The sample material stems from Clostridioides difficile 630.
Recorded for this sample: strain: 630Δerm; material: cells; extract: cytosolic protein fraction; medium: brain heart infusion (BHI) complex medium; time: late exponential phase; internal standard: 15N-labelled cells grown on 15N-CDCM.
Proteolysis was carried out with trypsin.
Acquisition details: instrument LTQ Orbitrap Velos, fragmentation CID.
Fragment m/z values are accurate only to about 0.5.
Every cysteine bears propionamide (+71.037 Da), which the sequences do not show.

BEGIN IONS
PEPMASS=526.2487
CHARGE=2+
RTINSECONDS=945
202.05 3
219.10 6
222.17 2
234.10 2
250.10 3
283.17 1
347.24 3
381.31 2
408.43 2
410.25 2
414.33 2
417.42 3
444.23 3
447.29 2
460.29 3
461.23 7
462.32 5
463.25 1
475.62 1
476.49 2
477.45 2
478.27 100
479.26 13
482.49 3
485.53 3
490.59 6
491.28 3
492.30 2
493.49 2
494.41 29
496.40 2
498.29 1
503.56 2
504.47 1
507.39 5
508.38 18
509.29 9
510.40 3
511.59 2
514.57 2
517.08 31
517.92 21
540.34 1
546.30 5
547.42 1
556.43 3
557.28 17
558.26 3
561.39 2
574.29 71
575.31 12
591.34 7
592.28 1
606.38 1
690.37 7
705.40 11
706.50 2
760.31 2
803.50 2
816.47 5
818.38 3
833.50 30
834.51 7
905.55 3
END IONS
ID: AM(ox)QNIPM(ox)SK - high
Modifications: oxidation on M2 and oxidation on M7 | Calculated mass: 1050.4838 Da | Explained intensity: 67% | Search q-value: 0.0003 | Organism: Clostridioides difficile | Neutral mass: 1050.483 Da | Order not shown by the fragments: A1-M2, P6-M7
Labelled peaks: y2 at 234.10, y4 at 478.27, y5 at 591.34, y6 at 705.40, y7 at 833.50, y7^2 at 417.42, b2 at 219.10, b3 at 347.24, b5 at 574.29, b7 at 818.38, b8 at 905.55, y4-18 at 460.29, y7-17 at 816.47, b4-17 at 444.23, b5-18 at 556.43, b5-17 at 557.28, a5 at 546.30, prec-18^2 at 517.08, y4+i at 479.26, b5-17+i at 558.26, b5+i at 575.31, y5+i at 592.28, y6+i at 706.50, y7+i at 834.51